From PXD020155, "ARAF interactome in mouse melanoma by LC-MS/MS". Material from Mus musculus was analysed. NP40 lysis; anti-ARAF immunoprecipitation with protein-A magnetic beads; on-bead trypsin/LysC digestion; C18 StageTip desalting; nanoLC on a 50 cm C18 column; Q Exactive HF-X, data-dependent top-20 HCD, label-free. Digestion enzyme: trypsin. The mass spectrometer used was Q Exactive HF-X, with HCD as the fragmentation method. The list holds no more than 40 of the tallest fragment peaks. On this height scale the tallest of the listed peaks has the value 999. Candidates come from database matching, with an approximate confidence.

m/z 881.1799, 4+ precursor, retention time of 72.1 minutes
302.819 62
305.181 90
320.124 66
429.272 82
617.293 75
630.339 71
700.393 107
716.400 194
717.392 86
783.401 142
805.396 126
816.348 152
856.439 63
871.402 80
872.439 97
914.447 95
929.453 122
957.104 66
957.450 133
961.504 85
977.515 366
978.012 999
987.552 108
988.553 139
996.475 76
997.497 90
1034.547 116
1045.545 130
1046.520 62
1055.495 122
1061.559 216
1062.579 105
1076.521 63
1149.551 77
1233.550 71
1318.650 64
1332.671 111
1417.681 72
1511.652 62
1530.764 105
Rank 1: SGETQAVDKTDTIAIPNGVITSSSGYITNGYM[+15.9949]SK, 0.60
Neutral mass: 3520.690 Da
Peak assignments:
302.819 62 n/a
305.181 90 n/a
320.124 66 n/a
429.272 82 n/a
617.293 75 b12++
630.339 71 n/a
700.393 107 n/a
716.400 194 n/a
717.392 86 n/a
783.401 142 n/a
805.396 126 b16-H2O++
816.348 152 y7
856.439 63 n/a
871.402 80 n/a
872.439 97 n/a
914.447 95 n/a
929.453 122 y8
957.104 66 n/a
957.450 133 n/a
961.504 85 n/a
977.515 366 n/a
978.012 999 n/a
987.552 108 n/a
988.553 139 n/a
996.475 76 y19++
997.497 90 b20-NH3++
1034.547 116 n/a
1045.545 130 n/a
1046.520 62 n/a
1055.495 122 n/a
1061.559 216 n/a
1062.579 105 n/a
1076.521 63 n/a
1149.551 77 n/a
1233.550 71 b12
1318.650 64 n/a
1332.671 111 n/a
1417.681 72 b14
1511.652 62 y14
1530.764 105 b15